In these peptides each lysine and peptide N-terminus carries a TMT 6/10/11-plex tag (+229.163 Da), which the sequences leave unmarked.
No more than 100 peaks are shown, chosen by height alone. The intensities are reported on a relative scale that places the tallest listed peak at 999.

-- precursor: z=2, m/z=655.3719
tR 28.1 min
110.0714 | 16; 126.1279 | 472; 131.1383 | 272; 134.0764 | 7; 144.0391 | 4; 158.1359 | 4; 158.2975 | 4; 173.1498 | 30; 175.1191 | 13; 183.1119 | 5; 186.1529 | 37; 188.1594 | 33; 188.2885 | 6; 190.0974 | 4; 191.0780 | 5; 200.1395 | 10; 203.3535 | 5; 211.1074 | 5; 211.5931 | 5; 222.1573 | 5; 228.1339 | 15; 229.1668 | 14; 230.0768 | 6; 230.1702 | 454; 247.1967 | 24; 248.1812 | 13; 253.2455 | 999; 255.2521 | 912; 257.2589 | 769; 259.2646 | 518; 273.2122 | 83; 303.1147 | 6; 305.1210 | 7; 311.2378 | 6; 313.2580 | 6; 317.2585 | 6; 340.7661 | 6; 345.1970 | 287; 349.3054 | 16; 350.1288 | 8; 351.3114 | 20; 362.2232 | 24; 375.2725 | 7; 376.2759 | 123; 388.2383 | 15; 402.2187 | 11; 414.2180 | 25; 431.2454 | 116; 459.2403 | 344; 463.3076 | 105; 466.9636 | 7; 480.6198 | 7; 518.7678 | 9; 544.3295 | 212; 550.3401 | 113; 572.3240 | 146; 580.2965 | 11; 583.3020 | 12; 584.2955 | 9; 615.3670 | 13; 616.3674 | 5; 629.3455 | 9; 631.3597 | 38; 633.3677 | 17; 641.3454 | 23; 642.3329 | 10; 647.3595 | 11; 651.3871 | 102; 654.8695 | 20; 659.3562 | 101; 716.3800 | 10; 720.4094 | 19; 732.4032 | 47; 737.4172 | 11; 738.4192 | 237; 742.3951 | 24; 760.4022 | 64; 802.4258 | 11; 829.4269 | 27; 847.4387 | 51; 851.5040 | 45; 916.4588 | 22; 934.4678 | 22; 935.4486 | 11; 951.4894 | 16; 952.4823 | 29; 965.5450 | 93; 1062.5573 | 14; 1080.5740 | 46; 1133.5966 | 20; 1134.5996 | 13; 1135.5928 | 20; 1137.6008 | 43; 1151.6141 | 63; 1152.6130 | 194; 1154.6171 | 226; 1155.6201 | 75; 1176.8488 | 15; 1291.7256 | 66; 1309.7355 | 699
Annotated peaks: [(126.13, "tag reporter"), (131.14, "tag reporter"), (230.17, "whole tag"), (345.20, "b1"), (376.28, "y1"), (431.25, "a2"), (459.24, "b2"), (463.31, "y2"), (544.33, "a3"), (550.34, "y3"), (572.32, "b3"), (631.36, "a4"), (641.35, "b4-18"), (642.33, "b4-17"), (651.39, "y4"), (659.36, "b4"), (720.41, "y5-18"), (738.42, "y5"), (742.40, "b5-18"), (760.40, "b5"), (829.43, "b6-18"), (847.44, "b6"), (851.50, "y6"), (916.46, "b7-18"), (934.47, "b7"), (965.55, "y7"), (1309.74, "precursor")]
Call: DNISTSSK
Conf.: confident, 99%
Runners-up: none
Mods: only the fixed ones | Elemental formula: C49[13C]8H98N12[15N]2O20 | Calculated monoisotopic mass: 1308.7291 Da | Error: +0.1 ppm | Intensity explained: 47% | Bond coverage: 7 of 7 | Protein: C2.6 protein (C2.6, Q0WX62) | Residues: 157-164 | Neutral mass: 1308.729 Da | Stretches of unproven order: none

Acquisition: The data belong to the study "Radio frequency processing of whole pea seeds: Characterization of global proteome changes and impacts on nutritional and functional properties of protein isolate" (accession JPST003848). Sample origin: Lathyrus oleraceus subsp. oleraceus. Sample conditions: material: seed protein isolate. The peptides come from proteins digested with trypsin. Instrument of acquisition: Q Exactive.